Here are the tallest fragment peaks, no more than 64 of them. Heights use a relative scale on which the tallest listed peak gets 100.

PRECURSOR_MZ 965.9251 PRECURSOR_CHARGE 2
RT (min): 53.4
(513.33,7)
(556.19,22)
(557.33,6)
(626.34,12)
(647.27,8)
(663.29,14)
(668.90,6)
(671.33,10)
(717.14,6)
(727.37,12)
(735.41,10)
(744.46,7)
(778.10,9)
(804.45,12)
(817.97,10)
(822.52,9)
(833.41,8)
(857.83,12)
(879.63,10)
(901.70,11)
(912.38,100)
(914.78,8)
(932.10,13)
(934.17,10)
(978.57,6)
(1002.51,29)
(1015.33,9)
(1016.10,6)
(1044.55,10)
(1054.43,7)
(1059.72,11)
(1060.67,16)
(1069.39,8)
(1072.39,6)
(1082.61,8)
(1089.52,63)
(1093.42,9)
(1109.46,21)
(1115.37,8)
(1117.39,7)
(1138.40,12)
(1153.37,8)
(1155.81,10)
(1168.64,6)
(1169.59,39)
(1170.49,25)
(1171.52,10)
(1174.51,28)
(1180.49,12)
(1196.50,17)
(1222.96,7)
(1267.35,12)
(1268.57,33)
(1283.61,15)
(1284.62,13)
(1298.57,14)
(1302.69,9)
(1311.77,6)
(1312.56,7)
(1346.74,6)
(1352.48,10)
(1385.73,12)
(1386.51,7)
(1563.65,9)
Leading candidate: FLC[Carbamidomethyl]TGGVSPYADP[Oxidation]NTC[Carbamidomethyl]R
Match probability: 0.20
Competing matches: FLC[Carbamidomethyl]TGGVSP[Oxidation]YADPNTC[Carbamidomethyl]R (0.15); something else (0.65)
These differ only in where the modification sits.
Explained peaks under the best match:
(513.33,7) "none"
(556.19,22) "none"
(557.33,6) "none"
(626.34,12) "none"
(647.27,8) "none"
(663.29,14) "y5+"
(668.90,6) "none"
(671.33,10) "none"
(717.14,6) "b7-H2O+"
(727.37,12) "none"
(735.41,10) "b7+"
(744.46,7) "none"
(778.10,9) "y6+"
(804.45,12) "b8-H2O+"
(817.97,10) "none"
(822.52,9) "b8+"
(833.41,8) "none"
(857.83,12) "none"
(879.63,10) "none"
(901.70,11) "none"
(912.38,100) "none"
(914.78,8) "none"
(932.10,13) "none"
(934.17,10) "none"
(978.57,6) "none"
(1002.51,29) "none"
(1015.33,9) "none"
(1016.10,6) "none"
(1044.55,10) "none"
(1054.43,7) "a10+"
(1059.72,11) "none"
(1060.67,16) "none"
(1069.39,8) "none"
(1072.39,6) "none"
(1082.61,8) "b10+"
(1089.52,63) "none"
(1093.42,9) "none"
(1109.46,21) "y9+"
(1115.37,8) "none"
(1117.39,7) "none"
(1138.40,12) "none"
(1153.37,8) "b11+"
(1155.81,10) "none"
(1168.64,6) "none"
(1169.59,39) "none"
(1170.49,25) "none"
(1171.52,10) "none"
(1174.51,28) "none"
(1180.49,12) "none"
(1196.50,17) "y10+"
(1222.96,7) "none"
(1267.35,12) "none"
(1268.57,33) "b12+"
(1283.61,15) "none"
(1284.62,13) "none"
(1298.57,14) "none"
(1302.69,9) "none"
(1311.77,6) "none"
(1312.56,7) "none"
(1346.74,6) "none"
(1352.48,10) "y12+"
(1385.73,12) "none"
(1386.51,7) "none"
(1563.65,9) "none"

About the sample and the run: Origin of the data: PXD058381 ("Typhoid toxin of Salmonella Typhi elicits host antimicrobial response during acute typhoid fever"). Origin (species): Homo sapiens. Conditions of this sample: material: blood plasma, immunodepleted of 14 abundant proteins. The sample was digested using trypsin. MS/MS on LTQ Orbitrap Elite, fragmentation by CID. Fragment masses are of low resolution, good to about 0.5 m/z.